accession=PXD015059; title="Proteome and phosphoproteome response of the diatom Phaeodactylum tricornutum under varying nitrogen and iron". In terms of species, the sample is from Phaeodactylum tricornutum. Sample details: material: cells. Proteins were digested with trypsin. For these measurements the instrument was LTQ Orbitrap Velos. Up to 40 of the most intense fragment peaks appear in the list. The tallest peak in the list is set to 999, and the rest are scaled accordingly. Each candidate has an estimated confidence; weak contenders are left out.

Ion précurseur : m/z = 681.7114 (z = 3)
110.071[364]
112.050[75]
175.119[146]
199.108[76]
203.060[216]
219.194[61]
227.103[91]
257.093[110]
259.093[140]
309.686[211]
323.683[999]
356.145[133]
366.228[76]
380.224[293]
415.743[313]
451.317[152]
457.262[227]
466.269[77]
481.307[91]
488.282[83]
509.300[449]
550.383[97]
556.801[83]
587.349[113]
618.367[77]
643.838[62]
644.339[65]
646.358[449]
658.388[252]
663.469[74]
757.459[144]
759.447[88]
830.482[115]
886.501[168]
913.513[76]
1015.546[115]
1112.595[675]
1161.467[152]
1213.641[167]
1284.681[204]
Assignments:
m/z 175.12: y1 +R
m/z 488.28: y4 +ALE
m/z 587.35: y5 +V
m/z 658.39: y6 +A
m/z 757.46: y7 +V
m/z 886.50: y8 +E
m/z 1015.55: y9 +E
m/z 1112.60: y10 +P
m/z 556.80: y10^2
m/z 1213.64: y11 +T
m/z 1284.68: y12 +A
m/z 509.30: b2 +(itraq8)-GF
m/z 646.36: b3 +H
m/z 323.68: b3^2
m/z 759.45: b4 +I
m/z 380.22: b4^2
m/z 830.48: b5 +A
m/z 415.74: b5^2
m/z 466.27: b6^2 +T
m/z 643.84: b9^2 +PEE
m/z 913.51: b6-H2O
m/z 457.26: b6-H2O^2
m/z 481.31: a2
m/z 618.37: a3
m/z 199.11: int TP
m/z 227.10: int PE
m/z 259.09: int EE
m/z 356.15: int PEE
m/z 110.07: immonium H
m/z 644.34: b9^2 isotope
Candidate sequences:
- (itraq8)-GFHIATPEEVAVALER - 0.99
Mods: an iTRAQ 8-plex tag on the N-terminus | Chemical formula: C85[13C]7H147N24[15N]O27 | Calculated monoisotopic mass: 2042.1103 Da | Precursor mass error: +1.0 ppm | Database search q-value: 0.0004 | From protein: Uncharacterized protein (PTTT1_LOCUS7351, A0A8J9S3F7) | Position in protein: 205-220 | Protein's organism: Phaeodactylum tricornutum | Order not shown by the fragments: G1-F2, A13-E15